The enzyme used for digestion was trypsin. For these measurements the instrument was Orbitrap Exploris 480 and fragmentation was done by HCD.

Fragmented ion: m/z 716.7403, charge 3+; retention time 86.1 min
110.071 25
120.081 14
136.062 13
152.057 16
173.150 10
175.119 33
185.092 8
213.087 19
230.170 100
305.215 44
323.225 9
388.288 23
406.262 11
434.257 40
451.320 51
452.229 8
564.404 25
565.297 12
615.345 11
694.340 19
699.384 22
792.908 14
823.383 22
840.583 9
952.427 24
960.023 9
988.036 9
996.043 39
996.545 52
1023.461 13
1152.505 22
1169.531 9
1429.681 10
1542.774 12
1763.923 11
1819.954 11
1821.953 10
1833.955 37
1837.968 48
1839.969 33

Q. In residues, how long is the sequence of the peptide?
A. 10 residues long.

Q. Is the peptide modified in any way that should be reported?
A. Yes. On the peptide: a TMTpro tag on the N-terminus, a TMTpro tag on K8 and a TMTpro tag on K10.

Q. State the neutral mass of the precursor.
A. 2147.199 Da, the result of (m/z minus 1.00728) times 3.

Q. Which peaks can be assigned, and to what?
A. 451.320 y1 +K(tmtpro), 564.404 y2 +L, 434.257 b1 +(tmtpro)-E, 565.297 b2 +M, 694.340 b3 +E, 823.383 b4 +E, 952.427 b5 +E, 1023.461 b6 +A, 1152.505 b7 +E, 792.908 b8^2+ +K(tmtpro), 406.262 a1, 305.215 whole tag

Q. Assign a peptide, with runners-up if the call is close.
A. (tmtpro)-EMEEEAEK(tmtpro)LK(tmtpro) (almost certain, 99%)

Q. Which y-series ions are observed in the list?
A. y1 and y2.